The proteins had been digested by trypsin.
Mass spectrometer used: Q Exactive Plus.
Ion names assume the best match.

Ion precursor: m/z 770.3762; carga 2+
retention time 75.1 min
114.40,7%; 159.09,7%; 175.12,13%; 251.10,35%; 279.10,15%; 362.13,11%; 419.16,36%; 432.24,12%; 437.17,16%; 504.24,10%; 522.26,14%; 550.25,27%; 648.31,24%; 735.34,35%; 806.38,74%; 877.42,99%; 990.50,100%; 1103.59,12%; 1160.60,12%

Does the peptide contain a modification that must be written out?
Modifications to report: none.

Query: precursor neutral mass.
1538.738 Da, calculated as (m/z − 1.00728) × 2.

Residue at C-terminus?
Arginine, written R.

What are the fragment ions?
| m/z | ion |
|---|---|
| 175.12 | y1 +R |
| 432.24 | y3 +WA |
| 648.31 | y5 +SE |
| 735.34 | y6 +S |
| 806.38 | y7 +A |
| 877.42 | y8 +A |
| 990.50 | y9 +L |
| 1103.59 | y10 +I |
| 1160.60 | y11 +G |
| 279.10 | b2 +DY |
| 437.17 | b4 +TG |
| 550.25 | b5 +I |
| 362.13 | b3-H2O |
| 419.16 | b4-H2O |
| 251.10 | a2 |
| 522.26 | a5 |
| 159.09 | imm. W |

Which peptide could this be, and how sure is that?
#1 DYTGILAASSEWAR - 0.99